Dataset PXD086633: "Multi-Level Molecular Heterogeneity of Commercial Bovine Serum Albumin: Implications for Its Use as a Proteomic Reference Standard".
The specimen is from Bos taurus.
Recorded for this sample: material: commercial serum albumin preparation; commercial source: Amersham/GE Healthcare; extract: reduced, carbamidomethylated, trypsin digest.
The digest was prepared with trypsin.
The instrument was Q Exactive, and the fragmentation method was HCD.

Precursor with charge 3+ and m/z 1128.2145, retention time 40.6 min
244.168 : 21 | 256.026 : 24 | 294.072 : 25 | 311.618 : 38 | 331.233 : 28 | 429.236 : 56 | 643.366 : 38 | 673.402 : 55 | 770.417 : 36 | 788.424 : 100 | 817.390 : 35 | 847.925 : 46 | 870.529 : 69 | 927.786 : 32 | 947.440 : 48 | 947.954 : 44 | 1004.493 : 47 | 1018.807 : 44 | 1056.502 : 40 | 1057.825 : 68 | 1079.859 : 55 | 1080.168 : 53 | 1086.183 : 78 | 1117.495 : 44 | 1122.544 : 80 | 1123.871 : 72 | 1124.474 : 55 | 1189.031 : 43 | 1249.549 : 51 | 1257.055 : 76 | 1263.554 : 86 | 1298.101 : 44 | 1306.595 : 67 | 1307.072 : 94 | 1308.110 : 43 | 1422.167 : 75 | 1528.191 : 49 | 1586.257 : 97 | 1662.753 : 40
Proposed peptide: LVTDLTKVHKEC[Carbamidomethyl]C[Carbamidomethyl]HGDLLEC[Carbamidomethyl]ADDRADLAK
Certainty: 90%
Other contenders: -
PTMs: carbamidomethylation on C12, carbamidomethylation on C13 and carbamidomethylation on C20; Formula: C140H232N42O49S3; Calculated mass: 3381.6115 Da; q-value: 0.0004; Protein: Albumin (ALB, P02769); Residues: 257-285; Organism: Bos taurus; Residues whose order the peaks leave open: L1-D4, L5-T6, H9-K10, E11-D16, E19-D22, R24-D26, L27-K29
Fragment ions:
788.42  y7
1263.55  y11
1122.54  precursor-NH3^3+
1257.06  y21^2+
870.53  b8
1306.60  y22^2+
429.24  b4
1124.47  y19^2+
673.40  y6
947.44  b16^2+
1117.50  y10-NH3
1298.10  b22^2+
643.37  b6
770.42  y7-H2O
331.23  y3